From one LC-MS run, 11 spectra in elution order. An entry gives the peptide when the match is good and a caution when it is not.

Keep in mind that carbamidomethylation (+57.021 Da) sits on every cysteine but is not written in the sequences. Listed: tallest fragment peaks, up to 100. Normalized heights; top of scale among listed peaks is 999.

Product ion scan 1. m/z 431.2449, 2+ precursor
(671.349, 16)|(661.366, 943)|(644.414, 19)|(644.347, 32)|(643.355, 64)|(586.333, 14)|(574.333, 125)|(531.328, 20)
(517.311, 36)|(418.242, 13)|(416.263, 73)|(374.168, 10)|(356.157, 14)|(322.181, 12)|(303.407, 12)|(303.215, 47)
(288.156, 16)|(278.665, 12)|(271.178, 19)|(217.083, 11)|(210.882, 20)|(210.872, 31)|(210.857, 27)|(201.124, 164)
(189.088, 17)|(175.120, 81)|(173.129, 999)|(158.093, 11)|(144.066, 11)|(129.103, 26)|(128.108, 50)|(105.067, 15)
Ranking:
1. SISGTGALR - 0.99
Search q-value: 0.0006; Order taken from the database: S1-I2, G6-L8
Ions assigned: 175.120 y1 | 416.263 y4 | 517.311 y5 | 574.333 y6 | 661.366 y7 | 201.124 b2 | 288.156 b3 | 158.093 y1-NH3 | 271.178 y2-NH3 | 278.665 y6-H2O++ | 643.355 y7-H2O | 322.181 y7-H2O++ | 173.129 a2

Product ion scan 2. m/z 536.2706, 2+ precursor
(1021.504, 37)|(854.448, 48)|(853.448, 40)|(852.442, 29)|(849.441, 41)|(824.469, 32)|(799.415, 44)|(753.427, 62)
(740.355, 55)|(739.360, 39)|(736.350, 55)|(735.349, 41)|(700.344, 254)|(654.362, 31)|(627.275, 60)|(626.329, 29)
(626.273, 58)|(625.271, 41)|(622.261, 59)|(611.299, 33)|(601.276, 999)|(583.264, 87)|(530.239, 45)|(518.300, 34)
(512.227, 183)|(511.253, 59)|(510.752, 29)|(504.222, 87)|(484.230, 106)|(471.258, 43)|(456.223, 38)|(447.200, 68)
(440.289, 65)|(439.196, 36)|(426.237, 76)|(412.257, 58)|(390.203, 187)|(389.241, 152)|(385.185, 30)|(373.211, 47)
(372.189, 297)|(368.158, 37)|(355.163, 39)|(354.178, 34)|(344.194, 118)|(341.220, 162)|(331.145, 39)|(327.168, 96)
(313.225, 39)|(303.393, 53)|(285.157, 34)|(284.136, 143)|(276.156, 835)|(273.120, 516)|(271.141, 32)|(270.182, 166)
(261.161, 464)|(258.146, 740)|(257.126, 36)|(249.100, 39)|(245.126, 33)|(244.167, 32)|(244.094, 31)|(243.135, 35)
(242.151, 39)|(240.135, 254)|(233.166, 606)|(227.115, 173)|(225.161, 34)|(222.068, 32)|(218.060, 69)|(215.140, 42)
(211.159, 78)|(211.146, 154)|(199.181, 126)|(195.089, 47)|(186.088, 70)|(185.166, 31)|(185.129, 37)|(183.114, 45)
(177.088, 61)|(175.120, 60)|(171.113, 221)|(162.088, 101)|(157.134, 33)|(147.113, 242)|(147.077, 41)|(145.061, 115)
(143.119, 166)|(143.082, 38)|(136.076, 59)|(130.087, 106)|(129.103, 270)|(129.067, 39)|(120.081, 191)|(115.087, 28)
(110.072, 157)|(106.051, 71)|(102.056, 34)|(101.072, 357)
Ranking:
1. SGQVVPGYGHA - 0.90
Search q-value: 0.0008; Order taken from the database: S1-G2, H10-A11
Ions assigned: 227.115 y2 | 284.136 y3 | 447.200 y4 | 504.222 y5 | 601.276 y6 | 700.344 y7 | 799.415 y8 | 145.061 b2 | 273.120 b3 | 372.189 b4 | 471.258 b5 | 354.178 b4-H2O | 355.163 b4-NH3 | 245.126 a3 | 344.194 a4 | 285.157 internal-GQV | 512.227 internal-PGYGH | 101.072 immonium Q | 110.072 immonium H | 136.076 immonium Y

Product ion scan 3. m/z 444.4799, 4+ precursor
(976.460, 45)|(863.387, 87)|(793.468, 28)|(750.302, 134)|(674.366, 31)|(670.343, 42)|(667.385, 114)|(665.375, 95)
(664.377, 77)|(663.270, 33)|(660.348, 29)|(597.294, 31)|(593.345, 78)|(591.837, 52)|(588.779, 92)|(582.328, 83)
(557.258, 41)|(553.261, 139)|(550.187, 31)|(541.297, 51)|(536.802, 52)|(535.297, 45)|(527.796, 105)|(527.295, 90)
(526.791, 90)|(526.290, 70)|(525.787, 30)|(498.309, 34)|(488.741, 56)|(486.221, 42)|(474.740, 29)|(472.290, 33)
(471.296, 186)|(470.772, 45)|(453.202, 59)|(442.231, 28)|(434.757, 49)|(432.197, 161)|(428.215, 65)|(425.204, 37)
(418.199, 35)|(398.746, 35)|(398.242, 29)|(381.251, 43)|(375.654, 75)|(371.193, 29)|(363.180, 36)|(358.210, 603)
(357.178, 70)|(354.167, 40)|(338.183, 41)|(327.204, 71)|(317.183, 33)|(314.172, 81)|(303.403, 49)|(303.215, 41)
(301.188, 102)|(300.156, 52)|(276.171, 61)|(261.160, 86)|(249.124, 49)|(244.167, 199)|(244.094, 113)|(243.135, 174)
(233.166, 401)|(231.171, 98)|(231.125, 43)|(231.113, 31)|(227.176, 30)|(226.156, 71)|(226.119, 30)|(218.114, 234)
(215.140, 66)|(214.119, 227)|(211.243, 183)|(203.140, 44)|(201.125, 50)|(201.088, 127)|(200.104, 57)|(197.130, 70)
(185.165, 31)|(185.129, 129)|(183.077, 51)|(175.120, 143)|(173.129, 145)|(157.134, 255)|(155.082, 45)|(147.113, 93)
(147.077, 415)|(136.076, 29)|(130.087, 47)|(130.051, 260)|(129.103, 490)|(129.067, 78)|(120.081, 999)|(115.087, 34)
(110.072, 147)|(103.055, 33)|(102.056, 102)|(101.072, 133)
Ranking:
1. TVHCDHLIEAQIGGPK - 0.99
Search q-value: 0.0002; From protein: Aconitate hydratase, mitochondrial (mAcon1, Q9VIE8); Protein's organism: Drosophila melanogaster; Order taken from the database: T1-V2, C4-H6
Ions assigned: 147.113 y1 | 244.167 y2 | 301.188 y3 | 358.210 y4 | 471.296 y5 | 201.125 b2 | 338.183 b3 | 750.302 b6 | 375.654 b6++ | 863.387 b7 | 432.197 b7++ | 488.741 b8++ | 553.261 b9++ | 588.779 b10++ | 129.103 y1-H2O | 130.087 y1-NH3 | 226.156 y2-H2O | 582.328 y6-NH3 | 173.129 a2 | 314.172 internal-IEA | 442.231 internal-IEAQ | 550.187 internal-HCDH | 101.072 immonium Q | 102.056 immonium E | 110.072 immonium H

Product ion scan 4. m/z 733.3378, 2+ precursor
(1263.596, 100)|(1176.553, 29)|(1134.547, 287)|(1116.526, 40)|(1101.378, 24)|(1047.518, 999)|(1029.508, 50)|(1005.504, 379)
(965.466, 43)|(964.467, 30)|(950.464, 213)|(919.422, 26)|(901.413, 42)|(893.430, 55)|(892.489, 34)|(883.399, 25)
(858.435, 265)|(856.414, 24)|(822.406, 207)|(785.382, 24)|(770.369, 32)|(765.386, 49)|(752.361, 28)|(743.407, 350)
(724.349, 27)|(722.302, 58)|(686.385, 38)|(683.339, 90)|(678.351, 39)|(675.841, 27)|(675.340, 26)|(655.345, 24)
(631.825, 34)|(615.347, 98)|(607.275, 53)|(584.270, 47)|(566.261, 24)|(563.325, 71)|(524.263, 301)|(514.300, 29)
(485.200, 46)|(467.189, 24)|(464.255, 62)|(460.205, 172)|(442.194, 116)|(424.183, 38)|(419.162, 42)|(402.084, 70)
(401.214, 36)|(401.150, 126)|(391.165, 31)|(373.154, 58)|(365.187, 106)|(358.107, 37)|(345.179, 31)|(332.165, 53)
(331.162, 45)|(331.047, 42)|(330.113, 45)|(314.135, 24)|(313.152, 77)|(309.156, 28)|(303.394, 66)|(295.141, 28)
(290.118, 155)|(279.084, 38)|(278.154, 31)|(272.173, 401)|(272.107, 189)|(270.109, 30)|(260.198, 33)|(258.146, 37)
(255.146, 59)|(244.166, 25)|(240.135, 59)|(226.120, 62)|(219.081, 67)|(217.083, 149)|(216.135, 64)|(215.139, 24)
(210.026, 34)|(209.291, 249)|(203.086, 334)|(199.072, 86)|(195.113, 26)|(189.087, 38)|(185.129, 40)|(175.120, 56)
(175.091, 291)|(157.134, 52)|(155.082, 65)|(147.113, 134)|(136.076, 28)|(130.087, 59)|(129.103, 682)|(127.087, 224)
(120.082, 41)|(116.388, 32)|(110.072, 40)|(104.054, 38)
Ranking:
1. AMSEPGAGSDVVSMK - 0.99
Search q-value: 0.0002; From protein: Isovaleryl-CoA dehydrogenase, mitochondrial (Ivd, Q9VSL9); Protein's organism: Drosophila melanogaster; Order taken from the database: A1-M2, G6-A7
Ions assigned: 147.113 y1 | 278.154 y2 | 365.187 y3 | 464.255 y4 | 563.325 y5 | 678.351 y6 | 765.386 y7 | 822.406 y8 | 950.464 y10 | 1047.518 y11 | 524.263 y11++ | 1176.553 y12 | 1263.596 y13 | 203.086 b2 | 290.118 b3 | 419.162 b4 | 129.103 y1-H2O | 130.087 y1-NH3 | 1029.508 y11-H2O | 272.107 b3-H2O | 401.150 b4-H2O | 175.091 a2 | 391.165 a4 | 226.120 internal-PGA | 314.135 internal-SEP | 485.200 internal-PGAGSD | 104.054 immonium M

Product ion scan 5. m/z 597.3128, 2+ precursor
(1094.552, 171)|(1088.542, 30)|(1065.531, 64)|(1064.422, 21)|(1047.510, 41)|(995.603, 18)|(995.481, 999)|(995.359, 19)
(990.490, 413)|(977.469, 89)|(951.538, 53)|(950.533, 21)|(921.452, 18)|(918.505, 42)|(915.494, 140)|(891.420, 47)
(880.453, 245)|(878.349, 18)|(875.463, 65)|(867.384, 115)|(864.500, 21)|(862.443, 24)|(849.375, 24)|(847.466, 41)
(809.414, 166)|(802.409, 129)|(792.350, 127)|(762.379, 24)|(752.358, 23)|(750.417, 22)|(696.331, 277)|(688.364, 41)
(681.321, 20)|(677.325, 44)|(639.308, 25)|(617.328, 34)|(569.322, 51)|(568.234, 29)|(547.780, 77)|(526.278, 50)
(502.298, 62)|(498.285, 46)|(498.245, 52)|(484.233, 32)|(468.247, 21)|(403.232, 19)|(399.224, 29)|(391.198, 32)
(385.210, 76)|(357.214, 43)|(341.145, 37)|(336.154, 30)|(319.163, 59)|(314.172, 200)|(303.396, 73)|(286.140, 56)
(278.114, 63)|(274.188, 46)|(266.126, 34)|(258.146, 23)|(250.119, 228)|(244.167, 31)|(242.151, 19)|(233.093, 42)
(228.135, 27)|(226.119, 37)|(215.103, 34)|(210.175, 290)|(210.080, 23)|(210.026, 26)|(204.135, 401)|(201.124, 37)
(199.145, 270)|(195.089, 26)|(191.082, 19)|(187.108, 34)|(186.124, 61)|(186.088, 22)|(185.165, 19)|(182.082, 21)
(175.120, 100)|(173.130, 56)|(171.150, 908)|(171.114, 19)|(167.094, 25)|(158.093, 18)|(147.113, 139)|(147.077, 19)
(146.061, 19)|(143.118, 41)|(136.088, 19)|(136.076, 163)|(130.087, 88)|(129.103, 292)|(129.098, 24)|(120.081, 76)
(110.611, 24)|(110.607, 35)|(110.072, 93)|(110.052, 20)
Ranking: unassigned

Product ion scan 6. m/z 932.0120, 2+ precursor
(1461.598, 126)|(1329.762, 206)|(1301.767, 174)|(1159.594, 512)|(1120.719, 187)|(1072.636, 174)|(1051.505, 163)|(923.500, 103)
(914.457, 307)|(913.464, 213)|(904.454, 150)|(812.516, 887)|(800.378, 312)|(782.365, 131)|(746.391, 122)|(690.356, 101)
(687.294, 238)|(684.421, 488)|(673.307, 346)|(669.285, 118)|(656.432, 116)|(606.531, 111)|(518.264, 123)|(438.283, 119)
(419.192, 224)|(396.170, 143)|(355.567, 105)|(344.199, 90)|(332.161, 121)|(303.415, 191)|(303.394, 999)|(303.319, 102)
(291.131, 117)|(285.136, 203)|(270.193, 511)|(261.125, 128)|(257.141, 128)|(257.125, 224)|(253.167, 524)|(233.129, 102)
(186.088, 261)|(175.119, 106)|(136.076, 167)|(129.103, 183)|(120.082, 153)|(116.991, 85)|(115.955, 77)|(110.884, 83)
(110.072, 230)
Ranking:
1. LRPAFVKPYGTVTAANAS - 0.90
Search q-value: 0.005; From protein: acetyl-CoA C-acyltransferase (Mtpbeta, Q9W1H8); Protein's organism: Drosophila melanogaster; Order taken from the database: L1-R2, P3-A4, F5-V6, P8-Y9, G10-V12, T13-A15, N16-S18
Ions assigned: 291.131 y3 | 1051.505 y11 | 270.193 b2 | 438.283 b4 | 684.421 b6 | 812.516 b7 | 1072.636 b9 | 1329.762 b12 | 253.167 b2-NH3 | 923.500 p-NH3++ | 257.125 internal-AAN | 419.192 internal-PYGT | 518.264 internal-PYGTV | 120.082 immonium F | 136.076 immonium Y

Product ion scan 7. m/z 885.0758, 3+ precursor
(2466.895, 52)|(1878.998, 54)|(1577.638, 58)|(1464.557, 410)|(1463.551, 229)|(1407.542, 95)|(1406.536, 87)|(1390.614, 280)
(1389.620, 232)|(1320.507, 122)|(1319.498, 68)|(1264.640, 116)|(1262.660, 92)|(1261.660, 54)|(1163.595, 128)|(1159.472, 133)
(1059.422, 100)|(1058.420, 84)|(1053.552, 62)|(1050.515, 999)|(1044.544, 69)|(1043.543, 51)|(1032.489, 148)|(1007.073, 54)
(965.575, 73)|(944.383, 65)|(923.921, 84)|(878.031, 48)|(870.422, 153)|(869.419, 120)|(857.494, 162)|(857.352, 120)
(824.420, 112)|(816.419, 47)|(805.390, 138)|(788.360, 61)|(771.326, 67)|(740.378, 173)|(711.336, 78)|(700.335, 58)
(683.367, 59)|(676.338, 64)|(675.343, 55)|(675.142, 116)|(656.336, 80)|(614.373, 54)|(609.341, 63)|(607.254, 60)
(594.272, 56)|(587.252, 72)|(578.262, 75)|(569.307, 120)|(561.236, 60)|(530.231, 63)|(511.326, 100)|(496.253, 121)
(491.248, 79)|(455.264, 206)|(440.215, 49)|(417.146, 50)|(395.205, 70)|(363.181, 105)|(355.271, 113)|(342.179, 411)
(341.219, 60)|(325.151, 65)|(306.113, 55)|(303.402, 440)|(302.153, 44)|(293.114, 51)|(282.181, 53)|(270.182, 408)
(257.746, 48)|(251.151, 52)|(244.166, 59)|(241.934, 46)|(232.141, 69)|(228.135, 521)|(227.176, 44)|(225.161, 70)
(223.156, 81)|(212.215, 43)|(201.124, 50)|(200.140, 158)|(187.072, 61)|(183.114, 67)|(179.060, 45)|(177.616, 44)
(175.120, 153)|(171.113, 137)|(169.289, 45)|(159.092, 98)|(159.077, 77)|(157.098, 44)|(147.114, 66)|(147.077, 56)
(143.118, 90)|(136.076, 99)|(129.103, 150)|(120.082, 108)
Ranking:
1. YPM[Oxidation]EIKVSLIGSCTNSSYEDMGR - 0.90
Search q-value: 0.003; From protein: Aconitate hydratase, mitochondrial (mAcon2, Q8T4D6); Protein's organism: Drosophila melanogaster; Order taken from the database: Y1-I10, S17-Y18, E19-D20
Ions assigned: 175.120 y1 | 232.141 y2 | 363.181 y3 | 607.254 y5 | 857.352 y7 | 944.383 y8 | 1058.420 y9 | 1159.472 y10 | 1319.498 y11 | 1406.536 y12 | 1463.551 y13 | 136.076 immonium Y | 1059.422 y9 isotope | 1407.542 y12 isotope

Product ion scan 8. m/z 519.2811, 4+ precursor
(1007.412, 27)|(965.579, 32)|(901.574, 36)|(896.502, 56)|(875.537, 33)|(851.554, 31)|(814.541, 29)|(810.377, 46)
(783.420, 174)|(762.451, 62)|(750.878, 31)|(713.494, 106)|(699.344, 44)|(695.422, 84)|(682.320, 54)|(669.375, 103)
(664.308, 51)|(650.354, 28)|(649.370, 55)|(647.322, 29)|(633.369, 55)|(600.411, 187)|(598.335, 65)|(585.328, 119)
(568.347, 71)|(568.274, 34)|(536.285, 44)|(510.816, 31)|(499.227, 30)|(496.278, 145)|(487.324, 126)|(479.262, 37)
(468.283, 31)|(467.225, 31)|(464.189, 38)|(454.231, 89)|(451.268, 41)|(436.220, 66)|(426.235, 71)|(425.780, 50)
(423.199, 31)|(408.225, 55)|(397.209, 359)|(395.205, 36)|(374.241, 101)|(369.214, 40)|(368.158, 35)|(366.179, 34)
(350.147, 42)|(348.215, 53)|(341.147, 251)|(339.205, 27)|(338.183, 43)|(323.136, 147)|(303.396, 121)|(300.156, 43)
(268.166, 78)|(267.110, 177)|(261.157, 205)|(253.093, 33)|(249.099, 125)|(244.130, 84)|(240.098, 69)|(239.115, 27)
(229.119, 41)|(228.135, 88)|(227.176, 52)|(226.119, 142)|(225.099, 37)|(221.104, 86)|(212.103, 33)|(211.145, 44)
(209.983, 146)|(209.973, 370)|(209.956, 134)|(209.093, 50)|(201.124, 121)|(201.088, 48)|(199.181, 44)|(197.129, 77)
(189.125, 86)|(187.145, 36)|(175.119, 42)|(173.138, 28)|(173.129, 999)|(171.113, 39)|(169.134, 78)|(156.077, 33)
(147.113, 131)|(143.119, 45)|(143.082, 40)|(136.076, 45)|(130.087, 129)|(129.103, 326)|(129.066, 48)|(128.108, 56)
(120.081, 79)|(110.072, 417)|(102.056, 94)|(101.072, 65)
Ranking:
1. SLEHTNQEGLDHILLLNK - 0.99
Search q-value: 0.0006; From protein: Delta(3,5)-Delta(2,4)-dienoyl-CoA isomerase, mitochondrial (Dmel\CG9577, Q9W5W8); Protein's organism: Drosophila melanogaster; Order taken from the database: S1-L2, E3-H4, G9-L10
Ions assigned: 147.113 y1 | 261.157 y2 | 374.241 y3 | 487.324 y4 | 600.411 y5 | 713.494 y6 | 425.780 y7++ | 965.579 y8 | 568.347 y10++ | 201.124 b2 | 467.225 b4 | 568.274 b5 | 682.320 b6 | 810.377 b7 | 129.103 y1-H2O | 130.087 y1-NH3 | 244.130 y2-NH3 | 664.308 b6-H2O | 173.129 a2 | 300.156 internal-EGL | 350.147 internal-EHT-H2O | 366.179 internal-LDH | 368.158 internal-EHT | 423.199 internal-GLDH | 479.262 internal-LDHI | 101.072 immonium Q | 102.056 immonium E | 110.072 immonium H

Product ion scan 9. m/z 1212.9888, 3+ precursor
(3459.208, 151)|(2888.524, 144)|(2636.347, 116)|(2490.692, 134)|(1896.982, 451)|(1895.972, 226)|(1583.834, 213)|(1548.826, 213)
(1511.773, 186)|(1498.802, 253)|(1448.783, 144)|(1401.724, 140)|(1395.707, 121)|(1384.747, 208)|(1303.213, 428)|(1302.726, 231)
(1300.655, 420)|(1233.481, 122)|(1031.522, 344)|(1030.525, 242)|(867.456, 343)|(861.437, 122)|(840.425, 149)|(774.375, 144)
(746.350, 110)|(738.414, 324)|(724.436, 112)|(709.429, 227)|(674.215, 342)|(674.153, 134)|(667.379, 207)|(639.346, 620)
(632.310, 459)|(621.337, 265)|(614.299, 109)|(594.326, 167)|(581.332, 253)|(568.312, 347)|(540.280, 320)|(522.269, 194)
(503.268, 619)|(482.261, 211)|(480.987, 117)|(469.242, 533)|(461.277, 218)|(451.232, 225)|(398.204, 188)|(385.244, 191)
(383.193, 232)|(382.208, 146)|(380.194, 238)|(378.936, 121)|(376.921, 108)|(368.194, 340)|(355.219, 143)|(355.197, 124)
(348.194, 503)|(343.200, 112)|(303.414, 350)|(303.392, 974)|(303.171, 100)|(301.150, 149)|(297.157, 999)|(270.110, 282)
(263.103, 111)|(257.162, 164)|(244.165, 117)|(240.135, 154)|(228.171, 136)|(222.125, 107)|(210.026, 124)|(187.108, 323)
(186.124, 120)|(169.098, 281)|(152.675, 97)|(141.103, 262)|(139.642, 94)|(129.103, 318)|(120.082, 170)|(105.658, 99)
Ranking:
1. APAQTAVVEYPGDIVVKPGQ[Deamidated]VLTPTQVKDEPCVK selected as M+2 - 0.85
From protein: GH25425p (Dmel\CG6180, Q9VK60); Protein's organism: Drosophila melanogaster; Order taken from the database: A1-P2, P11-V15, V16-K17, P18-L22, P24-K28, P31-K34
Ions assigned: 503.268 y4 | 632.310 y5 | 1300.655 y11 | 1401.724 y12 | 1896.982 y17 | 1303.213 y24++ | 1384.747 y25++ | 1498.802 y27++ | 1583.834 y29++ | 169.098 b2 | 240.135 b3 | 368.194 b4 | 469.242 b5 | 540.280 b6 | 639.346 b7 | 738.414 b8 | 867.456 b9 | 1030.525 b10 | 1511.773 b15 | 2888.524 b28 | 129.103 y1-H2O | 228.171 y2-H2O | 614.299 y5-H2O | 222.125 b3-H2O | 451.232 b5-H2O | 522.269 b6-H2O | 621.337 b7-H2O | 141.103 a2 | 270.110 internal-PGD | 297.157 internal-PAQ | 301.150 internal-AQT | 343.200 internal-VKD | 383.193 internal-PGDI | 398.204 internal-PAQT | 482.261 internal-PGDIV | 568.312 internal-PAQTAV | 581.332 internal-PGDIVV | 1031.522 b10 isotope

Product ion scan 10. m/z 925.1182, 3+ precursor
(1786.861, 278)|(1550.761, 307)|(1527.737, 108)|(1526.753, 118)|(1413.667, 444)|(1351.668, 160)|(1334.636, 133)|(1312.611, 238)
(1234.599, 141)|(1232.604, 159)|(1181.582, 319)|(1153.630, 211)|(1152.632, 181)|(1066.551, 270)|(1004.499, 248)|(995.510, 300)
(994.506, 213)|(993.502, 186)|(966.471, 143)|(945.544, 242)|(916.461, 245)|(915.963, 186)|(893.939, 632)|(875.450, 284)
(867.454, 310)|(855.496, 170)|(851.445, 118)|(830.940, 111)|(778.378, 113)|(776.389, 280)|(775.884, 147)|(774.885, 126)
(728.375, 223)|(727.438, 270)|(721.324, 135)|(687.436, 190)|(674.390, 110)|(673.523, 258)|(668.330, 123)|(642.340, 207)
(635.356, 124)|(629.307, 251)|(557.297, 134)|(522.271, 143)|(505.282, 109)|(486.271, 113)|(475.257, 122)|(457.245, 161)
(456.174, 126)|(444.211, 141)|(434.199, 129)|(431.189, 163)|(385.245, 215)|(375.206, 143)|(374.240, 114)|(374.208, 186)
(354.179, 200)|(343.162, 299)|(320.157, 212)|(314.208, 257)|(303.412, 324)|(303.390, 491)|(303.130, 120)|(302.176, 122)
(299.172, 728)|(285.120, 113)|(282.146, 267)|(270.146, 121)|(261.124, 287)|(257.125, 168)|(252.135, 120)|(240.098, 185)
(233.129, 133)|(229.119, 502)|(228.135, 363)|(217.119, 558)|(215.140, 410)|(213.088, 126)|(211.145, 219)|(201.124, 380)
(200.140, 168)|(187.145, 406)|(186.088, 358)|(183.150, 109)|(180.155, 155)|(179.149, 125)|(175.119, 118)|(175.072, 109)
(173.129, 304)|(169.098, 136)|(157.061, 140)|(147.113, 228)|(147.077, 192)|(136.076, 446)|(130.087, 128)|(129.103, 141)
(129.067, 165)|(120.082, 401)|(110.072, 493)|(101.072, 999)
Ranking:
1. SSQQTDINLPYLTMDAAGPQHMNLK - 0.99
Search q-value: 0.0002; From protein: Heat shock 70 kDa protein cognate 5 (Hsc70-5, P29845); Protein's organism: Drosophila melanogaster; Order taken from the database: T5-L9, P10-Y11, A17-G18, P19-Q20, N23-L24
Ions assigned: 147.113 y1 | 374.240 y3 | 505.282 y4 | 642.340 y5 | 867.454 y7 | 995.510 y9 | 1066.551 y10 | 1181.582 y11 | 1312.611 y12 | 1413.667 y13 | 1526.753 y14 | 1786.861 y16 | 893.939 y16++ | 175.072 b2 | 303.130 b3 | 431.189 b4 | 129.103 y1-H2O | 130.087 y1-NH3 | 1334.636 y24-H2O++ | 157.061 b2-H2O | 285.120 b3-H2O | 147.077 a2 | 343.162 internal-DIN | 354.179 internal-AGPQ | 374.208 internal-LPY | 444.211 internal-TDIN | 475.257 internal-PYLT | 721.324 internal-PYLTMD | 101.072 immonium Q | 110.072 immonium H | 136.076 immonium Y

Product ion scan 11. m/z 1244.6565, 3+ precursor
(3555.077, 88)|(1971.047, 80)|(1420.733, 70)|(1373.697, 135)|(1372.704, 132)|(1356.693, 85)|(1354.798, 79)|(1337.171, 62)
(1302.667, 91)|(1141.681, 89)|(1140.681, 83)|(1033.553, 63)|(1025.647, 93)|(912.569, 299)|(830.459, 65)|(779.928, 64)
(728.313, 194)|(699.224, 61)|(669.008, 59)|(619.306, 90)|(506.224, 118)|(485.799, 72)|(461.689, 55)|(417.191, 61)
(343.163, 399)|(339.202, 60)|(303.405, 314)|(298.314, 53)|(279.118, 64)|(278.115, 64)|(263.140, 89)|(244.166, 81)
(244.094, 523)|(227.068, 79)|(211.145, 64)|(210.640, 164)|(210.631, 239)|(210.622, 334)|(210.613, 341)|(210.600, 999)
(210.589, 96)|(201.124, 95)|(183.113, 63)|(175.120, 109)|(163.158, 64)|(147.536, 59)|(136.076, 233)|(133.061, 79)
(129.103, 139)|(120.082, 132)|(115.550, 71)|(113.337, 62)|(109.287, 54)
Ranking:
1. DQVYLASLETLDN[Deamidated]GKPYSMSYNVDLPTAIKNLR selected as M+2 - 0.45
2. DQVYLASLETLDNGKPYSMSYNVDLPTAIKNLR selected as M+3 - 0.35
3. DQVYLASLETLDNGKPYSMSYN[Deamidated]VDLPTAIKNLR selected as M+2 - 0.10
Ions assigned (top candidate): 175.120 y1 | 912.569 y8 | 1025.647 y9 | 1140.681 y10 | 1420.733 y25++ | 244.094 b2 | 343.163 b3 | 506.224 b4 | 619.306 b5 | 227.068 b2-NH3 | 136.076 immonium Y | 1141.681 y10 isotope

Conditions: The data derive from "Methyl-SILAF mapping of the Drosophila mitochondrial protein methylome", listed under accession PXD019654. Material from Drosophila melanogaster was analysed. Larvae grown on holidic food with light or isotope-labelled serine; total larval proteins reduced, alkylated, trypsin-digested, desalted on C18; LC-MS/MS on Q Exactive HF. Digestion of the proteins employed trypsin. Precursors were fragmented using HCD.